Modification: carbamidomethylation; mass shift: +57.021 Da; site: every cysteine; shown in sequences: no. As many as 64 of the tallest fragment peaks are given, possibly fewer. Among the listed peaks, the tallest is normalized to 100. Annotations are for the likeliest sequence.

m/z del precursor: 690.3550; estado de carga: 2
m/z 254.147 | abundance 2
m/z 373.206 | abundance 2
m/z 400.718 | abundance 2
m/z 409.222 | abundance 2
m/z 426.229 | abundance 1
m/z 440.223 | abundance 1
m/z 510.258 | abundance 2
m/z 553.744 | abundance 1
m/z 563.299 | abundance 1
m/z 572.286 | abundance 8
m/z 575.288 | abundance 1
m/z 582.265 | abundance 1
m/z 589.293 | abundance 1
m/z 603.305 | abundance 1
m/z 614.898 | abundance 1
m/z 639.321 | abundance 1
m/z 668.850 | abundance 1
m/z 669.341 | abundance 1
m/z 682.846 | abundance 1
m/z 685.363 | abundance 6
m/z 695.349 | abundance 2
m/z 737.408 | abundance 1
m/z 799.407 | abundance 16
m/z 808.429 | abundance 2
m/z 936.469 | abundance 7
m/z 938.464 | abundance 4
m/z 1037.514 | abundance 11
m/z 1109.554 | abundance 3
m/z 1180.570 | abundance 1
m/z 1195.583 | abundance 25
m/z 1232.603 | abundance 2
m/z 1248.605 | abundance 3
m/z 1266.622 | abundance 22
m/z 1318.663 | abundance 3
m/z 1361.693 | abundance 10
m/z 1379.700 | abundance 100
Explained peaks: 254.147 b3-H2O | 409.222 y3 | 426.229 b5-H2O | 510.258 y8-H2O 2+ | 563.299 b6-H2O | 572.286 y4 | 589.293 y10-H2O 2+ | 603.305 b11 2+ | 685.363 y5 | 695.349 b7 | 799.407 y6 | 808.429 b8 | 936.469 y7 | 1037.514 y8 | 1195.583 y10 | 1248.605 y11-H2O | 1266.622 y11 | 1379.700 p
Best match: IASATHNIYAYR, very strong, 99%
Molecular formula: C62H94N18O18
Calculated mass: 1378.6993 Da
Explained intensity: 85%
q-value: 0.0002
Protein match: Protein IMPACT (Impact, O55091)
Species: Mus musculus
Precursor neutral mass: 1378.695 Da
Residues the ladder does not order: S3-A4, A10-Y11

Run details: The sample was obtained from Mus musculus. Sample details: treatment: proximity-dependent biotinylation of Lima1 interactors; extract: anti-biotin antibody enrichment of biotinylated peptides. Enzyme: trypsin. The spectra were recorded on timsTOF Pro. Where isotope peaks gave a fragment's charge, it was converted to its singly charged m/z.